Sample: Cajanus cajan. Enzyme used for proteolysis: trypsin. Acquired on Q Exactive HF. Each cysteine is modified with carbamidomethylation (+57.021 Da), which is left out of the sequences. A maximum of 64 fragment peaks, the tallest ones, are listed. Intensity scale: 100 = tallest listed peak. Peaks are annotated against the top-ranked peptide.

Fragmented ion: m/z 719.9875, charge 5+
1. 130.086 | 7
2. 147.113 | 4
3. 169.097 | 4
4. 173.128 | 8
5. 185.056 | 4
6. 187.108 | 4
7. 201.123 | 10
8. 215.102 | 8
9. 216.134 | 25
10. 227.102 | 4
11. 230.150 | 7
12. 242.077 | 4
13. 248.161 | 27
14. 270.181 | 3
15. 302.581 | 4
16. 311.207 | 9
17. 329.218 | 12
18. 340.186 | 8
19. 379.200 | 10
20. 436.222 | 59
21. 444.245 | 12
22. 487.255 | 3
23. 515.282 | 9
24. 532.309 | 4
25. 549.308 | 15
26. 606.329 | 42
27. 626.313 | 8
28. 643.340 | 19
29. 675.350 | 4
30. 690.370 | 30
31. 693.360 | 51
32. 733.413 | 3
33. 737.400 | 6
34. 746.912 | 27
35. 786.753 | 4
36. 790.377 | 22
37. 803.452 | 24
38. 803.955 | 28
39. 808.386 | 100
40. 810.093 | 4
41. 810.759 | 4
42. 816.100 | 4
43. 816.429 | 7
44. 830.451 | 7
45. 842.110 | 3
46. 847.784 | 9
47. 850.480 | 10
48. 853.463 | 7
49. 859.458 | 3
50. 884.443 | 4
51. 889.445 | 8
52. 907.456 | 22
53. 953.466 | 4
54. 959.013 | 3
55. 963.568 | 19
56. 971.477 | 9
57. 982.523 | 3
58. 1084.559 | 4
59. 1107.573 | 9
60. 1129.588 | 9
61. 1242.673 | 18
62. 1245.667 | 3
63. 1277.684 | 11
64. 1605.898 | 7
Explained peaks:
147.113 y1
248.161 y2
379.200 y3
436.222 y4
549.308 y5
606.329 y6
693.360 y7
808.386 y8
907.456 y9
1107.573 y11
216.134 b2
329.218 b3
444.245 b4
515.282 b5
643.340 b6
982.523 b9
1129.588 b10
1242.673 b11
690.370 b12++
746.912 b13++
1605.898 b14
803.452 b14++
830.451 b22+++
859.458 b23+++
130.086 y1-NH3
230.150 y2-H2O
675.350 y7-H2O
790.377 y8-H2O
889.445 y9-H2O
311.207 b3-H2O
626.313 b6-NH3
173.128 internal-LS-CO
187.108 internal-VD-CO
201.123 internal-LS
215.102 internal-VD
227.102 internal-PE
340.186 internal-PEL
487.255 internal-PELF
737.400 internal-PELFIH
803.955 b14++ M+1
Peptide call: SKLDAQPELFIHIIPDKTNNTLSIVDSGIGMTK (confident)
Precursor error: +1.2 ppm; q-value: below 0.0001; From protein: Heat shock cognate protein 80 (KK1_028443, A0A151S4L4); Neutral mass: 3594.901 Da